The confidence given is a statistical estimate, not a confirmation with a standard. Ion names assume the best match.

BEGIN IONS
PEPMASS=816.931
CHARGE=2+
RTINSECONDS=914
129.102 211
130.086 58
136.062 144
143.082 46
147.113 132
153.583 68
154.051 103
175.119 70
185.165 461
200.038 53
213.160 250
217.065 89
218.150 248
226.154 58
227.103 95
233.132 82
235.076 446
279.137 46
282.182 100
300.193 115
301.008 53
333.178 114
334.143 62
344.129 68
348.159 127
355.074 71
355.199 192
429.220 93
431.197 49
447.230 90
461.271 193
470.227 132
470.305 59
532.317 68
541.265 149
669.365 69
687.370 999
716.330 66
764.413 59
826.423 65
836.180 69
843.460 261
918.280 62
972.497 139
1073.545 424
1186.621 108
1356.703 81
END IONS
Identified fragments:
129.10 y1-H2O
130.09 y1-NH3
147.11 y1
185.17 a2
213.16 b2
217.07 internal SM(ox)-H2O
218.15 y2
227.10 internal PE
235.08 internal SM(ox)
282.18 b3-H2O
300.19 b3
333.18 y3
334.14 internal VSM(ox)
348.16 internal SM(ox)I
355.20 internal PEK
429.22 b4-H2O
447.23 b4
461.27 y4
470.23 internal PEKD
541.27 internal PEKDA
669.37 y6-H2O
687.37 y6
826.42 y8-NH3
843.46 y8
972.50 y9
1073.55 y10
1186.62 y11
1356.70 y13-CH4SO
Candidate sequences:
1. LVSM(ox)ITEGVPEKDAK	near certain, 99%
PTMs: oxidation on M4; Elemental formula: C70H121N17O25S; Calculated monoisotopic mass: 1631.8440 Da; Intensity explained: 81%; Bond coverage: 11 of 14; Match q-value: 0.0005; Organism: Nitrospira moscoviensis; Residues the ladder does not order: L1-V2, G8-V9, P10-E11

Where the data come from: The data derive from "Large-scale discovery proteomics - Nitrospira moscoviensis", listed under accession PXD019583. Derived from Nitrospira moscoviensis. Sample details: strain: M-1; genome: NZ_CP011801.1; material: cells; medium: NOB mineral salts medium with nitrite; setting: membrane bioreactor, steady state; extract: membrane protein fraction (DDM solubilised). Protease: trypsin. Mass spectrometer used: Q Exactive.